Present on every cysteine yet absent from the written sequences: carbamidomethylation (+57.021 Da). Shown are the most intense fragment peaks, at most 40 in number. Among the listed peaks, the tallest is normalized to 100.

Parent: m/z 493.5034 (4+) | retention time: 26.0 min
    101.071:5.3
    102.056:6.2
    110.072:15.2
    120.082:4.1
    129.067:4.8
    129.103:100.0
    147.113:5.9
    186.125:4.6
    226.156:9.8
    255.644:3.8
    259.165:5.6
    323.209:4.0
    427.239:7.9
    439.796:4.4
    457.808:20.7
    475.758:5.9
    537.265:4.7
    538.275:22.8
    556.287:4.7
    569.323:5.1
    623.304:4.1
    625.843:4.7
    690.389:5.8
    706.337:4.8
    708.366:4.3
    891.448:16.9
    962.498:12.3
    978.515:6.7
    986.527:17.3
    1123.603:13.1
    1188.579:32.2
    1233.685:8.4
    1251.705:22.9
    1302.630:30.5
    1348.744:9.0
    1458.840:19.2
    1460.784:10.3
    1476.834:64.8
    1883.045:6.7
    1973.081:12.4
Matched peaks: y1 = 147.113, y7 = 706.337, y9 = 891.448, y10 = 962.498, y12 = 1188.579, y13++ = 623.304, y14 = 1302.630, y15++ = 708.366, b5 = 556.287, b16+++ = 537.265, y1-H2O = 129.103, b5-H2O = 538.275, a1 = 102.056, int(ARAQ) = 427.239, imm(Q) = 101.071
Putative peptide: EARAQIGGPEAGKSEQSGAK
Chance of being right: 90%
Could also be: n/a
Chemical formula: C80H135N27O31 | Precursor error: +1.4 ppm | Explained intensity: 48% | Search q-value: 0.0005 | Taxon: Mus musculus | Observed mass: 1969.984 Da | Residues the ladder does not order: E1-Q5, P9-E10, G12-K13, S14-Q16, S17-A19

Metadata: Taxon: Mus musculus. These are peptides measured without any protease digest. For these measurements the instrument was Q Exactive.